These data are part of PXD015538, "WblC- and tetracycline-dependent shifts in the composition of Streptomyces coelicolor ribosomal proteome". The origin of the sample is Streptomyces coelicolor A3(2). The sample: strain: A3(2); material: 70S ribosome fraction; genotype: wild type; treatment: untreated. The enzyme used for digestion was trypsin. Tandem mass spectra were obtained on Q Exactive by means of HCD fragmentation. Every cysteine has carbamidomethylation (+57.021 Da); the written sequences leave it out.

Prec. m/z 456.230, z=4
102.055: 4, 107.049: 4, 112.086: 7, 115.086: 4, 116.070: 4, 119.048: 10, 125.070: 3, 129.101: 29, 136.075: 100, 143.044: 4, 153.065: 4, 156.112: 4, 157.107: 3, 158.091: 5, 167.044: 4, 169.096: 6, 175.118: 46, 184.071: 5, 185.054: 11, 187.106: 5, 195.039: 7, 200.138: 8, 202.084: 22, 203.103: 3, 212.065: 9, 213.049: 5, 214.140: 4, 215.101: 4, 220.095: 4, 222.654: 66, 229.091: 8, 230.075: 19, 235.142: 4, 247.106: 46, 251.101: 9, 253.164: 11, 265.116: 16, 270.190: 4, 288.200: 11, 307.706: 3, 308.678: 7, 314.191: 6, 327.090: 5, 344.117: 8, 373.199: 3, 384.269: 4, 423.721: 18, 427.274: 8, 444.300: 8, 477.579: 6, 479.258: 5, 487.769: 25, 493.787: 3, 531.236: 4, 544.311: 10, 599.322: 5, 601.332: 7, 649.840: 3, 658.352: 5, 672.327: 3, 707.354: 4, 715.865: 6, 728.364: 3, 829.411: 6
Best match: EYVDNNIKTEGDLRR
Conf.: 0.99
Modifications: none | Theoretical neutral mass: 1820.9017 Da | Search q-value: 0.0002 | Protein: Small ribosomal subunit protein uS13 (rpsM, O86773) | Taxon: Streptomyces coelicolor | Order taken from the database: E1-V3, G11-D12, L13-R14
Assignments:
102.055,a1+
112.086,imm. R-NH3
136.075,imm. Y
157.107,y1-H2O+
158.091,y1-NH3+
175.118,y1+
187.106,internal VD-CO
214.140,y3-NH3++
215.101,internal VD
222.654,y3++
229.091,internal NN
230.075,internal DN
265.116,a2+
270.190,internal LR
308.678,y5++
314.191,y2-NH3+
344.117,internal DNN
373.199,y6++
423.721,y7++
427.274,y3-NH3+
444.300,y3+
477.579,y12+++
479.258,y8-NH3++
487.769,y8++
544.311,y9++
599.322,y5-NH3+
601.332,y10++
649.840,y11-NH3++
658.352,y11++
707.354,y12-NH3++
715.865,y12++
728.364,y6-NH3+
829.411,y7-NH3+